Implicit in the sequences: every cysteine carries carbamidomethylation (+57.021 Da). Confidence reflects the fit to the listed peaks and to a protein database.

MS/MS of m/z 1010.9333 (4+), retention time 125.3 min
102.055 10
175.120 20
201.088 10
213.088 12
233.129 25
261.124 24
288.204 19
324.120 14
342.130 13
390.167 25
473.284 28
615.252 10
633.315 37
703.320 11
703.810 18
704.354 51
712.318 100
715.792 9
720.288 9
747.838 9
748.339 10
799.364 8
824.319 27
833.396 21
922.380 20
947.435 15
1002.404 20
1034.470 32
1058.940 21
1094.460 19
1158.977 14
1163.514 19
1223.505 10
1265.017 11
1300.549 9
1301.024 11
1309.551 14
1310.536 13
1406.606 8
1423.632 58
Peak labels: 175.120: y1 +R, 288.204: y2 +L, 473.284: y4 +GQ, 633.315: y5 +C, 704.354: y6 +A, 833.396: y7 +E, 947.435: y8 +N, 1034.470: y9 +S, 1163.514: y10 +E, 1423.632: y12 +PY, 712.318: y12 2+, 747.838: y13 2+ +A, 715.792: b15 2+, 824.319: b17 2+ +GC, 922.380: b19 2+ +PV, 1002.404: b20 2+ +C, 1058.940: b21 2+ +L, 1094.460: b22 2+ +A, 1158.977: b23 2+ +E, 1223.505: b24 2+ +E, 1309.551: b26 2+ +TA, 1406.606: y12-NH3, 703.320: y12-H2O 2+, 703.810: y12-NH3 2+, 1265.017: b25-H2O 2+, 1300.549: b26-H2O 2+, 1301.024: b26-NH3 2+, 201.088: int AE, 233.129: int PY-CO, 261.124: int PY, 390.167: int PYE, 720.288: int PYESNE, 102.055: imm E, 748.339: y13 2+ 13C
Proposed peptides:
#1 APGSSKGCGEGCGPQGCPVCLAEETAPYESNEACGQLR	0.99
Modified residues: only the fixed ones | Calculated mass: 4039.6863 Da | Bond coverage: 19 of 37 | Taxon: Homo sapiens | Neutral mass: 4039.704 Da

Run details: Organism(s): Homo sapiens. Conditions of this sample: material: colorectal tissue, microdissected cells (FFPE); clinical group: adenoma. Proteolysis: trypsin. The fragments were produced by HCD.